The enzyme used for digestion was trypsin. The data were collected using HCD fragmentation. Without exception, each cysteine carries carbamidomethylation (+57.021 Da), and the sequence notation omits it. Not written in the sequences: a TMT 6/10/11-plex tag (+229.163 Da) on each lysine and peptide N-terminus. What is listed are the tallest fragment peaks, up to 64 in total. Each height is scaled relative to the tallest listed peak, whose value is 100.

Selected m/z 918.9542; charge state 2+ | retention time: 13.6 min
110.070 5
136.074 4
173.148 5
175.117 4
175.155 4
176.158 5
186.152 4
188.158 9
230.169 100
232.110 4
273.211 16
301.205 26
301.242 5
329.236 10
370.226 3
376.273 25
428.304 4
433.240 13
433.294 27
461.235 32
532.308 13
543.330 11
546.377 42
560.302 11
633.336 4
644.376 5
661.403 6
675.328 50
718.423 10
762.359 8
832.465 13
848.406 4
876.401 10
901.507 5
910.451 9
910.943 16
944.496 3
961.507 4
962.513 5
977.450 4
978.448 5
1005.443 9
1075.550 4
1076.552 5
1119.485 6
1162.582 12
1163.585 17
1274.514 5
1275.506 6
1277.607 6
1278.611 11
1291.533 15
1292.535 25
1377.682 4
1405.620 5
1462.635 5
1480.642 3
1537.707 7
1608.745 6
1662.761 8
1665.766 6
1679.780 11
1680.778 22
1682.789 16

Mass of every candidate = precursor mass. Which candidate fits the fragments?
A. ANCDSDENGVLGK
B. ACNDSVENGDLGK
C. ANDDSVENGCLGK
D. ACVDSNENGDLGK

Answer: D
The b and y ion matches total 5 for A, 13 for B, 5 for C and 19 for D.

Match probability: 0.99
Assignments: intact tag at 230.169, a1+ at 273.211, b1+ at 301.205, y1+ at 376.273, a2+ at 433.240, y2+ at 433.294, b2+ at 461.235, a3+ at 532.308, y3+ at 546.377, b3+ at 560.302, y4-NH3+ at 644.376, y4+ at 661.403, b4+ at 675.328, y5+ at 718.423, b5+ at 762.359, y6+ at 832.465, a6+ at 848.406, b6+ at 876.401, y7+ at 961.507, y7+ isotope at 962.513, a7+ at 977.450, a7+ isotope at 978.448, b7+ at 1005.443, y8+ at 1075.550, y8+ isotope at 1076.552, b8+ at 1119.485, y9+ at 1162.582, b10-NH3+ at 1274.514, y10+ at 1277.607, b10+ at 1291.533